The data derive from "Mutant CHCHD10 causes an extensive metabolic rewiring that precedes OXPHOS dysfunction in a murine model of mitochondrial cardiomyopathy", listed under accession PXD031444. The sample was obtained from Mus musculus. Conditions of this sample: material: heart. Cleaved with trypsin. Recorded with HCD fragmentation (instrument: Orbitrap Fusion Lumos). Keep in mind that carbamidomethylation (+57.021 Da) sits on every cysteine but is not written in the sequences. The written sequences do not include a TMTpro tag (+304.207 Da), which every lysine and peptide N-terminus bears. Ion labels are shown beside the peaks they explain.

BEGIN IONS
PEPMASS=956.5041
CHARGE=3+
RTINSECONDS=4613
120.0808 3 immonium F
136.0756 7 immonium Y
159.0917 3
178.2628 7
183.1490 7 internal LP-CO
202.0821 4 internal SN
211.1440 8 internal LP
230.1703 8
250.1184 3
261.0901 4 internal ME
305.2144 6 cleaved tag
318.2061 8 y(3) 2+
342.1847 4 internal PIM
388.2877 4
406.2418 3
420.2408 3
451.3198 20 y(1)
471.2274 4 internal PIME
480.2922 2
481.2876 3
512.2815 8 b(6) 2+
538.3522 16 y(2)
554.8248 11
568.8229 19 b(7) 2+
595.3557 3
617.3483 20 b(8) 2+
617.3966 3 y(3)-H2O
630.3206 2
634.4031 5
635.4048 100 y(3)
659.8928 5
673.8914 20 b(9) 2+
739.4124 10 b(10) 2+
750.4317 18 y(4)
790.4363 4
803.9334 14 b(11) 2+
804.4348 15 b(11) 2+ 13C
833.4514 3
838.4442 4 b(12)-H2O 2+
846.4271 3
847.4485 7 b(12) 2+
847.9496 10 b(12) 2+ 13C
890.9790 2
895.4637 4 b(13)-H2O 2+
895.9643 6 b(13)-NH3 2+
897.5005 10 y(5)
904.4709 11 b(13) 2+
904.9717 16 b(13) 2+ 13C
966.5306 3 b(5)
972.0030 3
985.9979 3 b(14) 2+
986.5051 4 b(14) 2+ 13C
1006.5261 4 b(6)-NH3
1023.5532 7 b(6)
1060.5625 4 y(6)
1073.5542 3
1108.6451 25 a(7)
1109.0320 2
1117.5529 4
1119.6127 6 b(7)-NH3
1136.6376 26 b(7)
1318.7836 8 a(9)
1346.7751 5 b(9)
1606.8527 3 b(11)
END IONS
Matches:
- YREVNGLPIMESNYFDPSK: secure, 99%
Chemical formula: C117[13C]14H201N27[15N]4O38S; Intensity explained: 85%; Backbone bonds with an ion: 14 of 18; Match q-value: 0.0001; Protein's organism: Mus musculus